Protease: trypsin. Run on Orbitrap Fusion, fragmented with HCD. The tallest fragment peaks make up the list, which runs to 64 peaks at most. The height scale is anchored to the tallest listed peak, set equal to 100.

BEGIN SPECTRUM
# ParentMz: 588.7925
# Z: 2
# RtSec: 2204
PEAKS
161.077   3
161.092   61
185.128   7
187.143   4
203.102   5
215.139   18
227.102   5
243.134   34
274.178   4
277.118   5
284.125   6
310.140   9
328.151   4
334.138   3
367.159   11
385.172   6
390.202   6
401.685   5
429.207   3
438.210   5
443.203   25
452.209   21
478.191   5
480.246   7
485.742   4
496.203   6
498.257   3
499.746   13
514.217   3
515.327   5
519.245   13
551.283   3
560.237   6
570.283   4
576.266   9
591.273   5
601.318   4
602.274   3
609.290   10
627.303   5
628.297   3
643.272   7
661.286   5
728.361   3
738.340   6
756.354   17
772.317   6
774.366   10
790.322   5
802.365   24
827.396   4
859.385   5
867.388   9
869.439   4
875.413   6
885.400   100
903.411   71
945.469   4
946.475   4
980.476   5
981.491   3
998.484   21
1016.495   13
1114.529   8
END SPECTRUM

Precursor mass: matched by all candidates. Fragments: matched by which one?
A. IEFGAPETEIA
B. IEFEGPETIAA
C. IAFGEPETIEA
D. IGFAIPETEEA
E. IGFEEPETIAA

The answer is B.

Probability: 0.99
Ion assignments:
mz,ion
885.40,b8-18
903.41,b8
161.09,y2
243.13,b2
802.37,b7
998.48,b9-18
215.14,a2
1016.50,b9
519.25,b4
774.37,a7
310.14,internal-PET-18
576.27,b5
185.13,internal-IA
385.17,internal-GPET
875.41,a8
390.20,b3
284.13,internal-EGP
227.10,internal-PE
277.12,internal-EF
328.15,internal-PET
274.18,y3
601.32,y6
334.14,internal-FEG